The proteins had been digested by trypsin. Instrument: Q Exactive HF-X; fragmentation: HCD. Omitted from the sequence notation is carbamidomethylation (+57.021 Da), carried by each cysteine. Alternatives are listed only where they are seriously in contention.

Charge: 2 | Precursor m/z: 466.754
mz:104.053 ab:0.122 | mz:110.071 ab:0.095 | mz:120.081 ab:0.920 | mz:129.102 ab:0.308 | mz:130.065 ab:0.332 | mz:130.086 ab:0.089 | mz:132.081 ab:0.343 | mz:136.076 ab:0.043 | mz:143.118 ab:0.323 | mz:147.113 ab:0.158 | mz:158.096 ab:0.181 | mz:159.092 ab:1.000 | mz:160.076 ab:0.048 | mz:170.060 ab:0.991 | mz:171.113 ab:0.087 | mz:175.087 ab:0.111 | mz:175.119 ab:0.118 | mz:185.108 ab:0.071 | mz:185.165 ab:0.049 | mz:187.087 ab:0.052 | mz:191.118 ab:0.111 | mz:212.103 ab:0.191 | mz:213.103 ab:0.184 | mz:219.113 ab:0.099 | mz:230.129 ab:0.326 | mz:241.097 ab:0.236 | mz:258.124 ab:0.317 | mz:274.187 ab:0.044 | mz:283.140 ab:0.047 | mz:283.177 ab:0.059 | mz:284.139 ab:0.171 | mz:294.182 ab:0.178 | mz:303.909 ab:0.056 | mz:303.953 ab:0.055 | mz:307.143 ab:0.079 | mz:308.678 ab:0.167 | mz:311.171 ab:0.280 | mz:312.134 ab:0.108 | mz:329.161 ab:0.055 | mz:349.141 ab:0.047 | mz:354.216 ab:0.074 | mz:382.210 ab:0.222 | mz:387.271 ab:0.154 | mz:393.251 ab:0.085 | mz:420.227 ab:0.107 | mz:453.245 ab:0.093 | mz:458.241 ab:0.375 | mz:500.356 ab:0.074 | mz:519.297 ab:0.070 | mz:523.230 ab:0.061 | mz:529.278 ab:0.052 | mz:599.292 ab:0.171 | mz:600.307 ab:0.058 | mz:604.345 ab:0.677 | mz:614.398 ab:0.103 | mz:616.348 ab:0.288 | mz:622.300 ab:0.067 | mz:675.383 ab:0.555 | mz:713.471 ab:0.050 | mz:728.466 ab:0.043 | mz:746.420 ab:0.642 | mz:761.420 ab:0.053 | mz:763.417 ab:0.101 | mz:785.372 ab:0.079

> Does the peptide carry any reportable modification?
No, there is none to report.

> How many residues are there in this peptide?
Length: 8 residues.

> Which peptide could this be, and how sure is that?
1) WAAPNVFK 99%

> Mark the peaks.
ion	m/z
y1	147.113
y2	294.182
y3	393.251
y5	604.345
y6	675.383
y7	746.420
b2	258.124
b3	329.161
y1-H2O	129.102
y1-NH3	130.086
b5-NH3	523.230
b6-NH3	622.300
a2	230.129
parent-NH3 2+	458.241
PN internal	212.103
APN internal	283.140
PNV internal	311.171
APNV internal	382.210
immonium F	120.081
immonium W	159.092

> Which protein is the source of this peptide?
Selenium-binding protein 2 (Selenbp2, Q63836), residues 204 to 211; number of other genes with the same peptide: 1.

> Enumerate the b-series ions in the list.
b2 and b3.

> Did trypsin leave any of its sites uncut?
Zero missed sites.